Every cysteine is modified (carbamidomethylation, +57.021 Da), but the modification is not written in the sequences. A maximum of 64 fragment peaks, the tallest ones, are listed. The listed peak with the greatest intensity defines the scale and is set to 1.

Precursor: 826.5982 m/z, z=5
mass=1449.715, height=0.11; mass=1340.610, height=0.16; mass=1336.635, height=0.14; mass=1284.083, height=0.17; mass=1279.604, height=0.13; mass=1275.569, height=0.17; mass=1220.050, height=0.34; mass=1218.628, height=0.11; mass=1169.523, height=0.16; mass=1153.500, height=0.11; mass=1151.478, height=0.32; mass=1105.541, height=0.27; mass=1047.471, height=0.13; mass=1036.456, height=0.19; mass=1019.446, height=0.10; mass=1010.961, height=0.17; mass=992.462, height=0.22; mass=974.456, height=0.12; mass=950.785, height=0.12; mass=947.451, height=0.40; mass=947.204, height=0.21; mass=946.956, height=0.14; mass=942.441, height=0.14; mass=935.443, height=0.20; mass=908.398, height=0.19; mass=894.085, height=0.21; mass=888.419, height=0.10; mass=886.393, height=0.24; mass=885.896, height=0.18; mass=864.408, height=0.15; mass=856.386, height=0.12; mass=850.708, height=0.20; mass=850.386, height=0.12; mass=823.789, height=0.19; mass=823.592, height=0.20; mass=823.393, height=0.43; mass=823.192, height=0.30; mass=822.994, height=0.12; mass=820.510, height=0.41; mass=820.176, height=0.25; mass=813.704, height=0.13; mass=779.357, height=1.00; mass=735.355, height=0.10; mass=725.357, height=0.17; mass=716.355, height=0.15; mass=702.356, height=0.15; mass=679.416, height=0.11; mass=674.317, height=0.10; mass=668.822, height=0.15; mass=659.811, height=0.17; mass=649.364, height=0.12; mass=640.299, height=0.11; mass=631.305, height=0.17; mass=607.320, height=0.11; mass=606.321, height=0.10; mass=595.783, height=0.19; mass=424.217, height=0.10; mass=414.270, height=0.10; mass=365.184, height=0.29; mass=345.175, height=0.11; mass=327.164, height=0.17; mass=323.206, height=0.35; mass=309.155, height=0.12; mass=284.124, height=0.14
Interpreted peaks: 365.184 is y3 +MSK, 779.357 is y7, 908.398 is y8 +E, 1036.456 is y9 +Q, 1151.478 is y10 +D, 640.299 is y11++ +K, 885.896 is y15++, 942.441 is y16++ +I, 1010.961 is y17++ +H, 674.317 is y17+++, 1169.523 is y20++ +STE, 1220.050 is y21++ +T, 813.704 is y21+++, 1284.083 is y22++ +Q, 856.386 is y22+++, 1340.610 is y23++ +I, 894.085 is y23+++, 974.456 is y26+++ +AGI, 345.175 is b3 +ESK, 1279.604 is b12, 1336.635 is b13 +G, 668.822 is b13++, 1449.715 is b14 +I, 725.357 is b14++, 950.785 is b26+++, 1019.446 is y9-NH3, 1275.569 is y22-NH3++, 327.164 is b3-H2O, 424.217 is b4-H2O, 649.364 is b6-H2O, 595.783 is b11-H2O++, 631.305 is b12-H2O++, 659.811 is b13-H2O++, 716.355 is b14-H2O++, 822.994 is precursor-H2O^5, 823.192 is precursor-NH3^5, 284.124 is int PAD, 323.206 is int KPP, 606.321 is int PPKPAD, 823.393 is precursor-NH3^5 13C, 823.592 is precursor-NH3^5 13C2, 823.789 is precursor-NH3^5 13C3, 886.393 is y15++ 13C
Ranking:
#1 ESKPPKPADEEAGIIQTSTEHIFSEQKDQEPTTDMSK: 0.90
Molecular formula: C175H278N46O67S
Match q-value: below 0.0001

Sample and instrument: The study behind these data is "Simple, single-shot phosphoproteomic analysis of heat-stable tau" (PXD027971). The study's record names Macaca mulatta and Rattus norvegicus. Sample details: material: dorsolateral prefrontal cortex; time: 15.5 years of age; age group: young; extract: heat-stable fraction, total lysate (unenriched). The protein sample was treated with trypsin for digestion. Note that the instrument was Q Exactive.